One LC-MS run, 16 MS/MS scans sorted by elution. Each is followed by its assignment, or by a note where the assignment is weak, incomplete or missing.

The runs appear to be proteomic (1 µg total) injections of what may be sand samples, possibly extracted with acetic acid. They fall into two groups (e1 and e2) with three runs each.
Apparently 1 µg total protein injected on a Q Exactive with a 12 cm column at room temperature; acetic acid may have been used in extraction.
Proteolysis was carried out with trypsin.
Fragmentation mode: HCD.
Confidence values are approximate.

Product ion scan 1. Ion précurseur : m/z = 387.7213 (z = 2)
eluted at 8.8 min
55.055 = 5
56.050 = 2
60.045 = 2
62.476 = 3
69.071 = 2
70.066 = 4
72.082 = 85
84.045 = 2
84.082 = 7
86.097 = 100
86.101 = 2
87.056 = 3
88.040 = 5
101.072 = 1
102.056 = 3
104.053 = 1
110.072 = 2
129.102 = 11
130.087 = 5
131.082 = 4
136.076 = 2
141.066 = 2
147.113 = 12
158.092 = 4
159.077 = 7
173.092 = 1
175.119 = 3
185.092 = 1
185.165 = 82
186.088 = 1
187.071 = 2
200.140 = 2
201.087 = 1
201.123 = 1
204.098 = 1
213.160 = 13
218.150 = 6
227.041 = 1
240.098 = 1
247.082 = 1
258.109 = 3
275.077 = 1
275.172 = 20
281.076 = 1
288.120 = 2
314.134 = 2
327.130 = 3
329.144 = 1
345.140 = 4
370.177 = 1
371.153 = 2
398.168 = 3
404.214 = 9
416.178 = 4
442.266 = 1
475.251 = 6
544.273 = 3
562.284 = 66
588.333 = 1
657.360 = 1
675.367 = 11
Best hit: VISAEGAK
ID confidence: 90%
Lower-ranked matches: none
Theoretical neutral mass: 773.4283 Da
Annotation:
55.055 = 5 "none"
56.050 = 2 "none"
60.045 = 2 "imm. S"
62.476 = 3 "none"
69.071 = 2 "none"
70.066 = 4 "none"
72.082 = 85 "imm. V"
84.045 = 2 "imm. E-H2O"
84.082 = 7 "imm. K-NH3"
86.097 = 100 "imm. L/I"
86.101 = 2 "none"
87.056 = 3 "none"
88.040 = 5 "none"
101.072 = 1 "none"
102.056 = 3 "imm. E"
104.053 = 1 "none"
110.072 = 2 "none"
129.102 = 11 "y1-H2O"
130.087 = 5 "y1-NH3"
131.082 = 4 "internal SA-CO"
136.076 = 2 "none"
141.066 = 2 "internal SA-H2O"
147.113 = 12 "y1"
158.092 = 4 "none"
159.077 = 7 "internal SA"
173.092 = 1 "internal AE-CO"
175.119 = 3 "none"
185.092 = 1 "none"
185.165 = 82 "a2"
186.088 = 1 "none"
187.071 = 2 "internal EG"
200.140 = 2 "y2-H2O"
201.087 = 1 "internal AE"
201.123 = 1 "y2-NH3"
204.098 = 1 "none"
213.160 = 13 "b2"
218.150 = 6 "y2"
227.041 = 1 "none"
240.098 = 1 "internal AEG-H2O"
247.082 = 1 "none"
258.109 = 3 "internal AEG"
275.077 = 1 "none"
275.172 = 20 "y3"
281.076 = 1 "none"
288.120 = 2 "internal SAE"
314.134 = 2 "none"
327.130 = 3 "none"
329.144 = 1 "internal AEGA"
345.140 = 4 "internal SAEG"
370.177 = 1 "none"
371.153 = 2 "none"
398.168 = 3 "none"
404.214 = 9 "y4"
416.178 = 4 "none"
442.266 = 1 "none"
475.251 = 6 "y5"
544.273 = 3 "y6-H2O"
562.284 = 66 "y6"
588.333 = 1 "none"
657.360 = 1 "y7-H2O"
675.367 = 11 "y7"

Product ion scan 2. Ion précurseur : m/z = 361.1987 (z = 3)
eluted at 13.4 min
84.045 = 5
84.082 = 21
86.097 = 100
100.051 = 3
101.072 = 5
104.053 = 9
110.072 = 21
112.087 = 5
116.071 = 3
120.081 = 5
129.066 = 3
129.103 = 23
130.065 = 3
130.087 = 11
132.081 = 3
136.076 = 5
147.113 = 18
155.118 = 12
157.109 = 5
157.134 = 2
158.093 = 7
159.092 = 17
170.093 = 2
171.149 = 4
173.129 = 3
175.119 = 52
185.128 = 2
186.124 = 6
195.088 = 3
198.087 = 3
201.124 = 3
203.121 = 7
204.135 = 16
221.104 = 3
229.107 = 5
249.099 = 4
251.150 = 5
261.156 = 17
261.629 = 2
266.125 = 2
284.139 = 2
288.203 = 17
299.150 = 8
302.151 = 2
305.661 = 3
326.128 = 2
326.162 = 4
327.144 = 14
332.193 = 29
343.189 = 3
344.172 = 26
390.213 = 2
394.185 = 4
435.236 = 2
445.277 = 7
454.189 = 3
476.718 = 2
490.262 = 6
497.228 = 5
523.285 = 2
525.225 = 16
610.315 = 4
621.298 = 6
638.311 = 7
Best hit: no peptide assigned

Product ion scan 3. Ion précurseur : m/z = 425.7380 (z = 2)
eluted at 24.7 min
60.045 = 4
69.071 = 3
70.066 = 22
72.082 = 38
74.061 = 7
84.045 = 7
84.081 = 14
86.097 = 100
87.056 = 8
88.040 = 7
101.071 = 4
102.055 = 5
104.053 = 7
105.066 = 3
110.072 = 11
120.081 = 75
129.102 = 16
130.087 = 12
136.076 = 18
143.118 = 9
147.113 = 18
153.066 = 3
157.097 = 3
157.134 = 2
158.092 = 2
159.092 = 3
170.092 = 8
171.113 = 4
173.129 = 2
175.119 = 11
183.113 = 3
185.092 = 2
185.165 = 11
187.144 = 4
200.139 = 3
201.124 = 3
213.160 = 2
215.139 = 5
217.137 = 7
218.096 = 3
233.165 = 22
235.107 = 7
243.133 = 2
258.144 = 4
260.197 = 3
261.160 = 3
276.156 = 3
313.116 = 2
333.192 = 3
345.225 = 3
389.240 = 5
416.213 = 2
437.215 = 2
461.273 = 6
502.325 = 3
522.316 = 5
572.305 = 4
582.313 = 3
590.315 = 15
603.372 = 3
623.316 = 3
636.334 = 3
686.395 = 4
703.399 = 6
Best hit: FLEGSGIK
ID confidence: 75%
Lower-ranked matches: none
Annotation:
60.045 = 4 "imm. S"
69.071 = 3 "none"
70.066 = 22 "none"
72.082 = 38 "none"
74.061 = 7 "none"
84.045 = 7 "imm. E-H2O"
84.081 = 14 "imm. K-NH3"
86.097 = 100 "imm. L/I"
87.056 = 8 "none"
88.040 = 7 "none"
101.071 = 4 "none"
102.055 = 5 "imm. E"
104.053 = 7 "none"
105.066 = 3 "none"
110.072 = 11 "none"
120.081 = 75 "imm. F"
129.102 = 16 "y1-H2O"
130.087 = 12 "y1-NH3"
136.076 = 18 "none"
143.118 = 9 "internal GI-CO"
147.113 = 18 "y1"
153.066 = 3 "none"
157.097 = 3 "none"
157.134 = 2 "none"
158.092 = 2 "none"
159.092 = 3 "none"
170.092 = 8 "none"
171.113 = 4 "internal GI"
173.129 = 2 "none"
175.119 = 11 "none"
183.113 = 3 "none"
185.092 = 2 "none"
185.165 = 11 "none"
187.144 = 4 "none"
200.139 = 3 "none"
201.124 = 3 "none"
213.160 = 2 "none"
215.139 = 5 "internal LE-CO"
217.137 = 7 "none"
218.096 = 3 "none"
233.165 = 22 "a2"
235.107 = 7 "none"
243.133 = 2 "internal LE"
258.144 = 4 "internal SGI"
260.197 = 3 "y2"
261.160 = 3 "b2"
276.156 = 3 "none"
313.116 = 2 "none"
333.192 = 3 "none"
345.225 = 3 "none"
389.240 = 5 "none"
416.213 = 2 "none"
437.215 = 2 "none"
461.273 = 6 "y5"
502.325 = 3 "none"
522.316 = 5 "none"
572.305 = 4 "y6-H2O"
582.313 = 3 "none"
590.315 = 15 "y6"
603.372 = 3 "none"
623.316 = 3 "none"
636.334 = 3 "none"
686.395 = 4 "none"
703.399 = 6 "y7"

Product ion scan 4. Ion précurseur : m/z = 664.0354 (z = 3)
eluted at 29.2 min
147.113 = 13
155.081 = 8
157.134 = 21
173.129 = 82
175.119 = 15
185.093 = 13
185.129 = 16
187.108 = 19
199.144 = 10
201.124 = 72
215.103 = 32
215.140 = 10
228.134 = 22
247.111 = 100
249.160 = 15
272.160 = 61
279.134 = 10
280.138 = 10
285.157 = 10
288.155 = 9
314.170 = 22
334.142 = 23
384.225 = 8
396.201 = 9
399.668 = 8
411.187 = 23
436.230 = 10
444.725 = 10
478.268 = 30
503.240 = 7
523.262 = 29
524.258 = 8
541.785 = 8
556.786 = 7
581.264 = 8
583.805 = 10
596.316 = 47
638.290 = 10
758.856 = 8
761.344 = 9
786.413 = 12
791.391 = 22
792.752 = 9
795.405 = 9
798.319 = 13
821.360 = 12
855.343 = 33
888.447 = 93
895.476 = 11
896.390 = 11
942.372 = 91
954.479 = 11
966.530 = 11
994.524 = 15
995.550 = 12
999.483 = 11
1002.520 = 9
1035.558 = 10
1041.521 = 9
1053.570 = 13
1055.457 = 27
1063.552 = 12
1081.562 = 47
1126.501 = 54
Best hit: unassigned

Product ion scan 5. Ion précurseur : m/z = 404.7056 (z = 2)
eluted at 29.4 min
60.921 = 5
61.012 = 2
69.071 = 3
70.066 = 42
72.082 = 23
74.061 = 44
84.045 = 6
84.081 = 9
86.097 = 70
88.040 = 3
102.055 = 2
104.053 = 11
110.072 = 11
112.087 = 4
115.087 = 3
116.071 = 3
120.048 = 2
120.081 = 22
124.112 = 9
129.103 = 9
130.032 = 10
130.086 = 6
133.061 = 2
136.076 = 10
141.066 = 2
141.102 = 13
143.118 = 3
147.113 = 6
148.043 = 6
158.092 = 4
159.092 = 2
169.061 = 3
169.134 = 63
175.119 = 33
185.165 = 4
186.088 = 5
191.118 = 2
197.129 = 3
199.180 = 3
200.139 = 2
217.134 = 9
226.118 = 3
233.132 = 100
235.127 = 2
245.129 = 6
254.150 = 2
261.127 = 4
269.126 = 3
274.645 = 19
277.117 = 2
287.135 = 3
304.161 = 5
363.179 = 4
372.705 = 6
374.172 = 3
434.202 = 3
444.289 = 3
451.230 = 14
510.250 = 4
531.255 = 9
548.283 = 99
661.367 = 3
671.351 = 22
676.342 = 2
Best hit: unknown

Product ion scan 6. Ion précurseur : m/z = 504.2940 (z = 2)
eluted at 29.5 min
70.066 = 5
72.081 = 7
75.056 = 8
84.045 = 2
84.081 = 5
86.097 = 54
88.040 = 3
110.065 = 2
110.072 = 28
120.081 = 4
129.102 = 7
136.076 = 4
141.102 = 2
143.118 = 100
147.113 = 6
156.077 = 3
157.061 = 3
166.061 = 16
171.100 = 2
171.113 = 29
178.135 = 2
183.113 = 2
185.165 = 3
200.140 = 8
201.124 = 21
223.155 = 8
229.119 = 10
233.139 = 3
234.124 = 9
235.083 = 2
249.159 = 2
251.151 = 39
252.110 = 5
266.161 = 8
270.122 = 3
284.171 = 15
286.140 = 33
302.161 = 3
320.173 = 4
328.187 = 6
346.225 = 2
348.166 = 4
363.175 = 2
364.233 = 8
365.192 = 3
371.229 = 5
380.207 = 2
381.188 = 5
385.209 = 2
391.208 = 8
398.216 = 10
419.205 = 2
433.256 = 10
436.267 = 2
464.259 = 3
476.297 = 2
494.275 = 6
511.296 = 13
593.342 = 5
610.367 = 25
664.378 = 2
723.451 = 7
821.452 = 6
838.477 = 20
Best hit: unknown

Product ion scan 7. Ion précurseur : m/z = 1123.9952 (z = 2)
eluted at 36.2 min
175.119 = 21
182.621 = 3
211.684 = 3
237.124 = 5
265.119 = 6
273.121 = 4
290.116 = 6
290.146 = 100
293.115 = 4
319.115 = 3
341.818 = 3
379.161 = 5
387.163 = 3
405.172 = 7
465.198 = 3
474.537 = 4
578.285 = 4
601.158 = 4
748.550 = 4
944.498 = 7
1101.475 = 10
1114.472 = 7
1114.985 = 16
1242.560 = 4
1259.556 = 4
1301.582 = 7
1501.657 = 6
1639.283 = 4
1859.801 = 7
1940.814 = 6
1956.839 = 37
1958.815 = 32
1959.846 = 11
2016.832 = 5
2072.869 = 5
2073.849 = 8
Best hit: not identified

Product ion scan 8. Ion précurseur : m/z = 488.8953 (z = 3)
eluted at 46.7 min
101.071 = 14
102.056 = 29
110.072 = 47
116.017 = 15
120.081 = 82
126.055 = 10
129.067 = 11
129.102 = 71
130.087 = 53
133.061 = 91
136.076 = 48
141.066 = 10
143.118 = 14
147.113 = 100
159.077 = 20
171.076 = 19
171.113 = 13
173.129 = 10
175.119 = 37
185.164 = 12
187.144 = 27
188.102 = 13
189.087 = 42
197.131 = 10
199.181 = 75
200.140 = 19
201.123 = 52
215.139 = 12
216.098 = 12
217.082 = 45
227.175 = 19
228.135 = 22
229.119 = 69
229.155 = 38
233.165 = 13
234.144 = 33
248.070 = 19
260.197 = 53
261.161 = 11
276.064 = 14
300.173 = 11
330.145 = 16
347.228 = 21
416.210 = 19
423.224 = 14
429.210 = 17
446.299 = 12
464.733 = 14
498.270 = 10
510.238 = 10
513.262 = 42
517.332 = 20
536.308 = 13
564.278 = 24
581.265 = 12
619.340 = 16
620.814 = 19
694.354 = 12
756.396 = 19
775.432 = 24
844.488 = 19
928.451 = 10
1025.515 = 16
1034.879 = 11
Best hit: no peptide assigned

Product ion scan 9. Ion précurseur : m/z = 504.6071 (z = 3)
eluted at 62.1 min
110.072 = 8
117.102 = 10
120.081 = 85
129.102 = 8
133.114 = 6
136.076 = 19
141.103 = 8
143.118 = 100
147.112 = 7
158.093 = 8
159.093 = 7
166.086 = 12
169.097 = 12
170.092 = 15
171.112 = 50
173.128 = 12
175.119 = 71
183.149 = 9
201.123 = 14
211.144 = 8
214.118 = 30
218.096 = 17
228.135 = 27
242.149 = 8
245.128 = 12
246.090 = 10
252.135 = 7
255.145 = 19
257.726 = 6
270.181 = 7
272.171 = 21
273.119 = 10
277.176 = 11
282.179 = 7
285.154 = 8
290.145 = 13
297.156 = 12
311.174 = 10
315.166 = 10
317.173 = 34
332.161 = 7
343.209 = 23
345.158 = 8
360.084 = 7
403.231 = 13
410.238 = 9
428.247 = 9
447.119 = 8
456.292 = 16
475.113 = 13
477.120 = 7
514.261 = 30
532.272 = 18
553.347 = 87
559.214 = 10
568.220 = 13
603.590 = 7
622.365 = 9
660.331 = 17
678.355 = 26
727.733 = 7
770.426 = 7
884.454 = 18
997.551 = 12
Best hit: unknown

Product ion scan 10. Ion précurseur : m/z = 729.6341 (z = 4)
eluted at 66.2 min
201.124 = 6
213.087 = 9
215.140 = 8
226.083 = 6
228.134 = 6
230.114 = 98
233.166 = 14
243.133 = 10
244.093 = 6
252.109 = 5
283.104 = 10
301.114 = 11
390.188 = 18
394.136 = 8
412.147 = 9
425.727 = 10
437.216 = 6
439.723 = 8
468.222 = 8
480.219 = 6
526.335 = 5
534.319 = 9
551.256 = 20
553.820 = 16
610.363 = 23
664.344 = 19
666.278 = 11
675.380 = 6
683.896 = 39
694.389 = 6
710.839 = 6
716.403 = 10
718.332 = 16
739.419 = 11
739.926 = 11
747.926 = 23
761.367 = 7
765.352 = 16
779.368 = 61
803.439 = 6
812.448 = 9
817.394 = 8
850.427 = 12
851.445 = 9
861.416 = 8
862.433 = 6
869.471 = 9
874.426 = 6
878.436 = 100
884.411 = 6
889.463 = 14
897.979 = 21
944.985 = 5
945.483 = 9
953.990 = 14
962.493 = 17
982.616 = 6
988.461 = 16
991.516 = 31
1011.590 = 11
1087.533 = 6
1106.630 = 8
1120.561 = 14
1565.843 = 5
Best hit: unassigned

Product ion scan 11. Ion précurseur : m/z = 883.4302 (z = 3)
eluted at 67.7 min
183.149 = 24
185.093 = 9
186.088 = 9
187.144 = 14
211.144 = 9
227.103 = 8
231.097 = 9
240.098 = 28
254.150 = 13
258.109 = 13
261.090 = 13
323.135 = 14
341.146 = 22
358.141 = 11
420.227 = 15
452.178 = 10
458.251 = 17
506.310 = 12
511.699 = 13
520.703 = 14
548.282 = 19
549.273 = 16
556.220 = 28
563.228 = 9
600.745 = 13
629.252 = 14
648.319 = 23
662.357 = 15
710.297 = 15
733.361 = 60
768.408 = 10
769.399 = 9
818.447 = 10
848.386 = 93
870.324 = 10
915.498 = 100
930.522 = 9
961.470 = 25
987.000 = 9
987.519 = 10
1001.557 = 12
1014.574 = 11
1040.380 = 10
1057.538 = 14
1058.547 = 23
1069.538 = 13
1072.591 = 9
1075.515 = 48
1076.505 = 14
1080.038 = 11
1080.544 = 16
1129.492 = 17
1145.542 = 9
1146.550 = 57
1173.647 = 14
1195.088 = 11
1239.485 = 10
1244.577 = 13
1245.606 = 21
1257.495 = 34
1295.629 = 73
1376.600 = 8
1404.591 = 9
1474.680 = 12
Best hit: no peptide assigned
Several fragments fit a peptide of similar m/z: FPSC[Carbamidomethyl]FAC[Carbamidomethyl]STAAGFVANIDGQSTNAR [z=3] - y5 = 548.28 | b6 = 710.30 | y7 = 733.36 | y8 = 848.39 | b7 = 870.32 | y9 = 961.47 | y10 = 1075.52 | y11 = 1146.55 | b12 = 1257.50

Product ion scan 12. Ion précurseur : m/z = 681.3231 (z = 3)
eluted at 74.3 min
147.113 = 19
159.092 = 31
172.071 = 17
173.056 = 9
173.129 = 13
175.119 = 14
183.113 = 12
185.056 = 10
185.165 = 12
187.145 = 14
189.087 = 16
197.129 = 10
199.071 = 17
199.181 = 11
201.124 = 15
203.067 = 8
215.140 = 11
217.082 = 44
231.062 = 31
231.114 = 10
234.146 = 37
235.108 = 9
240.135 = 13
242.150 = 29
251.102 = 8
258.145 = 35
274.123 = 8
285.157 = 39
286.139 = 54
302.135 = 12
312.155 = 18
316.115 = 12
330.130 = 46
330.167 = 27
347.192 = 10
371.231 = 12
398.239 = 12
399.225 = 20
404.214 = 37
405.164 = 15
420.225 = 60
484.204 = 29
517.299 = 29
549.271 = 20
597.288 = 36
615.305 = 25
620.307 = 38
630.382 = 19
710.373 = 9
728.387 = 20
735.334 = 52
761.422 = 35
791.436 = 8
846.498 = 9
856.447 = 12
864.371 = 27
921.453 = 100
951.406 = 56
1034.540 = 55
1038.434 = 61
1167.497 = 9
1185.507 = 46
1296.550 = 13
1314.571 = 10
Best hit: no confident match

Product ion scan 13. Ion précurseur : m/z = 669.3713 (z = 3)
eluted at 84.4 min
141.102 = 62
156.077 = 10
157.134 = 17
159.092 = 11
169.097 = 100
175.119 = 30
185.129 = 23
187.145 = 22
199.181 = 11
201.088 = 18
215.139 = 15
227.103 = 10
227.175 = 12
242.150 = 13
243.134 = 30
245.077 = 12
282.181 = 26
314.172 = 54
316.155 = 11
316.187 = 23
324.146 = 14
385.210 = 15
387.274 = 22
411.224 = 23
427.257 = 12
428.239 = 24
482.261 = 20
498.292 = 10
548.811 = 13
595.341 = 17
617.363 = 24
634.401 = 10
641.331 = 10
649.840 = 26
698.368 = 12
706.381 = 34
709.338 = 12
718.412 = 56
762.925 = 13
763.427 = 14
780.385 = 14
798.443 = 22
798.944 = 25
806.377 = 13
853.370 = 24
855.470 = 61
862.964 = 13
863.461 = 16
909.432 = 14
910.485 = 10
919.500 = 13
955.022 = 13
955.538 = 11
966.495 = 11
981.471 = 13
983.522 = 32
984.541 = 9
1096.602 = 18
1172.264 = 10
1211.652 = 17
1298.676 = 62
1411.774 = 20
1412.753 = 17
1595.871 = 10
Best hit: no reliable match

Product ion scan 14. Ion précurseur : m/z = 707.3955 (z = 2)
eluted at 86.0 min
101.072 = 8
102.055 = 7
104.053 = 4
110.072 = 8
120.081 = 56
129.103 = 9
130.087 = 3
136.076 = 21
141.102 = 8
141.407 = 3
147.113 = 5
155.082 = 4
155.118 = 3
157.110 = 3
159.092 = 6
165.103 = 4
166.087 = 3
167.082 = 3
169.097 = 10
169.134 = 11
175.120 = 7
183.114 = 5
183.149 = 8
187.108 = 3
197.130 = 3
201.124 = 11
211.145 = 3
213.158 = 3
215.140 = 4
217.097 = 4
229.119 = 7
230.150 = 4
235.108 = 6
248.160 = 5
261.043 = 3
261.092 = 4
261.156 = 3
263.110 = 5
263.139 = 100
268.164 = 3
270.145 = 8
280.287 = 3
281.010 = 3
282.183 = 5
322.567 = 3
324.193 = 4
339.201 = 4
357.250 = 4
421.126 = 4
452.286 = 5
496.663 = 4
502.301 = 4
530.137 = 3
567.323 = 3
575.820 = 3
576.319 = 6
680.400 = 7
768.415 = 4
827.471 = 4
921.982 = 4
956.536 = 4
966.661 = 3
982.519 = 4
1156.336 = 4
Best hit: no confident match

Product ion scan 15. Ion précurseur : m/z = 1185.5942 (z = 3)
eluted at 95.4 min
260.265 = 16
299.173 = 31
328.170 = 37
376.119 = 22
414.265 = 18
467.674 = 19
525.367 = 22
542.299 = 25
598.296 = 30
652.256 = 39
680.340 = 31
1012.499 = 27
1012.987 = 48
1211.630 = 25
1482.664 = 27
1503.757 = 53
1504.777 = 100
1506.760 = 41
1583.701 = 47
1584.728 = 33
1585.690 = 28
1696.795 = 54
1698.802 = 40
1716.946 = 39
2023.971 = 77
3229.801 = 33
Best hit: unidentified

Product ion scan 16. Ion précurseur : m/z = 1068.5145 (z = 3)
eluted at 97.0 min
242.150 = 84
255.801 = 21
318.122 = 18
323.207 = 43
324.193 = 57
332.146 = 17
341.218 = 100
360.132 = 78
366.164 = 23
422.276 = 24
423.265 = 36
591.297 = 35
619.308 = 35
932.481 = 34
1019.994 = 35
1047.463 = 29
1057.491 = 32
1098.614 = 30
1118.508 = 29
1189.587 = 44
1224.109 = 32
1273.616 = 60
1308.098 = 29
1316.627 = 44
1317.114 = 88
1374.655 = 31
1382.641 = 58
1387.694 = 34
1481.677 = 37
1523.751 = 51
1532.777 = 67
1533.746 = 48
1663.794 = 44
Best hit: no reliable match